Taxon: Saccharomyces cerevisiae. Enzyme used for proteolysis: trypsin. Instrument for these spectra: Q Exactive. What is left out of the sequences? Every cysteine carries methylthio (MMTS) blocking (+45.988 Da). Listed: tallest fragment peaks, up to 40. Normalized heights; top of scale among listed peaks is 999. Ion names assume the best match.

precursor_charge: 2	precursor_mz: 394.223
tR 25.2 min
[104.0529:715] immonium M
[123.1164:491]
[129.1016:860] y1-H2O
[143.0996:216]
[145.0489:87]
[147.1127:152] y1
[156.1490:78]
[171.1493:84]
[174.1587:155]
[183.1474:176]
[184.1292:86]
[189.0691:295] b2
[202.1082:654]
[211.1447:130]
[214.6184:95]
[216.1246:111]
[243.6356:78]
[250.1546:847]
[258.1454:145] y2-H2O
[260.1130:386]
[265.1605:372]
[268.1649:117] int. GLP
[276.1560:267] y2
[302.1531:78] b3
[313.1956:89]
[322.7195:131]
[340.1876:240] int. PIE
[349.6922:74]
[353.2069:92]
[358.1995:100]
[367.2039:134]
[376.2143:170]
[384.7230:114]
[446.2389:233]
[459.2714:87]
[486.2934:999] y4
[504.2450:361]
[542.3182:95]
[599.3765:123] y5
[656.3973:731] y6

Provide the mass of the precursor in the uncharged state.
With 1.00728 as the proton mass, (m/z − 1.00728) × 2 = 786.431 Da.

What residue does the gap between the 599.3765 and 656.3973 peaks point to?
A difference of 57.0208 is observed; it matches glycine (G), residue mass 57.0215.

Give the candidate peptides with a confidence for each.
* MGLPIEK, very high